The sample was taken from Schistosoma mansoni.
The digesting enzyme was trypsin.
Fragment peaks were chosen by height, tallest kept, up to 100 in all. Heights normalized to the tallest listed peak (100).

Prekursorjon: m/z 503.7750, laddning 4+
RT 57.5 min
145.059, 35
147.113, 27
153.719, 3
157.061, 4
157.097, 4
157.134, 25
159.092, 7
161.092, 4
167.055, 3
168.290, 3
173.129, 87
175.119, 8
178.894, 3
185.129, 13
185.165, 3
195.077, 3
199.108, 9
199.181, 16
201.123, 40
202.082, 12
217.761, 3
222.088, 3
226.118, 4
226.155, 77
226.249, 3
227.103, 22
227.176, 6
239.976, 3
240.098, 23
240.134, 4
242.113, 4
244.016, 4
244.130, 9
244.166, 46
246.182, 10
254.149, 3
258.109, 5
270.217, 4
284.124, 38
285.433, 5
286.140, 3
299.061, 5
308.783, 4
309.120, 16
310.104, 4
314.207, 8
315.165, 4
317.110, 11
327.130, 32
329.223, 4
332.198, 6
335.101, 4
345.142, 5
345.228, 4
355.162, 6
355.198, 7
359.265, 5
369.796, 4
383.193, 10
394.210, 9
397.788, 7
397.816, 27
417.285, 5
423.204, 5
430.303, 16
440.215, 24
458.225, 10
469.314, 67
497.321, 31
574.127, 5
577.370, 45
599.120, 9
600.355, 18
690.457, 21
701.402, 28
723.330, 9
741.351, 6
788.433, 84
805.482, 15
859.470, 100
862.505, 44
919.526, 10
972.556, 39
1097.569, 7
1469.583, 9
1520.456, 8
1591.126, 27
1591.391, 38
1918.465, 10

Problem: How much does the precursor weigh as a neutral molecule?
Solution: A neutral mass of 2011.071 Da follows from (m/z − 1.00728) × 4.

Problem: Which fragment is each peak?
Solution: y1+ at 147.113 | y2+ at 244.166 | y4+ at 469.314 | y5+ at 600.355 | y6+ at 701.402 | y7+ at 788.433 | y8+ at 859.470 | y9+ at 972.556 | b2+ at 258.109 | b3+ at 345.142 | b4+ at 458.225 | y2-H2O+ at 226.155 | b2-H2O+ at 240.098 | b3-H2O+ at 327.130 | b4-H2O+ at 440.215 | b7-H2O+ at 723.330 | internal GVS-H2O at 226.118 | internal GVS at 244.130 | internal PEG at 284.124 | internal EGV at 286.140 | internal SII at 314.207 | internal PEGV at 383.193

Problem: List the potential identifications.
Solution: EQSLPEGVSIIASTMPKPK, probability 99%
Another precursor seems to contribute: SGGDLFALVK, charge 2, m/z 503.78; its peaks: b3+ at 202.082 | y2+ at 246.182 | b4+ at 317.110 | y3+ at 359.265 | y4+ at 430.303 | y5+ at 577.370 | y6+ at 690.457 | y7+ at 805.482 | y8+ at 862.505 | y9+ at 919.526